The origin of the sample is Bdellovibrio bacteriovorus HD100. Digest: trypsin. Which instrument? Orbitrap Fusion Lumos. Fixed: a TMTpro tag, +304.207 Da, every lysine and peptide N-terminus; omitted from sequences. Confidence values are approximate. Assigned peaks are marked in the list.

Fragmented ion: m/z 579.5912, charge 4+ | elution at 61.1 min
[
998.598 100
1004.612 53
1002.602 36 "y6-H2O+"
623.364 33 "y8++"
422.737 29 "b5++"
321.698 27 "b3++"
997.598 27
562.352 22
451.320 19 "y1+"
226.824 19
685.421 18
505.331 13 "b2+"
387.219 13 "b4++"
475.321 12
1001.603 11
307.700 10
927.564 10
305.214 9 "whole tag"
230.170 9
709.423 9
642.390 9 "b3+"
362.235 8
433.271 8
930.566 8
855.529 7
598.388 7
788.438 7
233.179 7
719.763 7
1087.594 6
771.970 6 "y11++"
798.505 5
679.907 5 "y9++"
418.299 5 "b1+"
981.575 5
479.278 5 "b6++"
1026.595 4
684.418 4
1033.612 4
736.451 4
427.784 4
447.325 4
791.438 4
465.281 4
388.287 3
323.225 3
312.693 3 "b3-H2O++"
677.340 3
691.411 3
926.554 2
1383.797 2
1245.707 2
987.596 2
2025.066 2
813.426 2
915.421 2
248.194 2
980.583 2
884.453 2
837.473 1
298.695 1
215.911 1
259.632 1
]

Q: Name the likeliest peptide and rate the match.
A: {"ISHMALLPQGQVERK": 0.99}

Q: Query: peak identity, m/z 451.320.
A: The peak at m/z 451.320 is assigned to y1+, which represents the last residue (K), charge 1+.

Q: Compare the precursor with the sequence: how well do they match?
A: The mass error is -3.6 ppm, as the calculated m/z is 579.5933.